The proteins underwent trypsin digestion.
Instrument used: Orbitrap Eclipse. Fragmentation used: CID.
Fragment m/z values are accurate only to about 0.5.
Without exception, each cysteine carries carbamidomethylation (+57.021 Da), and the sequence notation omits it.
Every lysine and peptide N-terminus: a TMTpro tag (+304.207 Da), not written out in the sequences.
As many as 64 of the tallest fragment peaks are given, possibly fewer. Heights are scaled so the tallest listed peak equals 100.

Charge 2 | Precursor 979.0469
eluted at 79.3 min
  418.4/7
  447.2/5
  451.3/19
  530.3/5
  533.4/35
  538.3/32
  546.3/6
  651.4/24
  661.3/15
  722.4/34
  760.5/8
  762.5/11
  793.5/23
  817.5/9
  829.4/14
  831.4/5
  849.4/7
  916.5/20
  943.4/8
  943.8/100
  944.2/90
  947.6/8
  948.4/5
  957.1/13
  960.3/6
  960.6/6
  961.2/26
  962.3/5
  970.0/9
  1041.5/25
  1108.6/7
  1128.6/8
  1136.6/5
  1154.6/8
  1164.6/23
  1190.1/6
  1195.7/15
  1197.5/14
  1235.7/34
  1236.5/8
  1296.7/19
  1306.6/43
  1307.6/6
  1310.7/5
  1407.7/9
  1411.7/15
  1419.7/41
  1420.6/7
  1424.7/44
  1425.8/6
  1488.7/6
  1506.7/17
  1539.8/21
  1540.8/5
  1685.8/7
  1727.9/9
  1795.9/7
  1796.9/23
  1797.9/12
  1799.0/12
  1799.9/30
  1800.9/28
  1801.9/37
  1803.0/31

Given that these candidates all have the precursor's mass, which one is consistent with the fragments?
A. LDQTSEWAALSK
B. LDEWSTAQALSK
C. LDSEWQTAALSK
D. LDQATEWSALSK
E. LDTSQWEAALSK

Candidate A: LDQTSEWAALSK.

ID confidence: near certain
Ion assignments:
418.4  b1
451.3  y1
533.4  b2
538.3  y2
651.4  y3
661.3  b3
722.4  y4
762.5  b4
793.5  y5
831.4  b5-18
849.4  b5
960.3  b6-18
970.0  precursor-18^2
1108.6  y7
1136.6  a7
1164.6  b7
1195.7  y8
1235.7  b8
1236.5  b8 iso1
1296.7  y9
1306.6  b9
1307.6  b9 iso1
1407.7  y10-17
1419.7  b10
1420.6  b10 iso1
1424.7  y10
1425.8  y10 iso1
1488.7  b11-18
1506.7  b11
1539.8  y11
1540.8  y11 iso1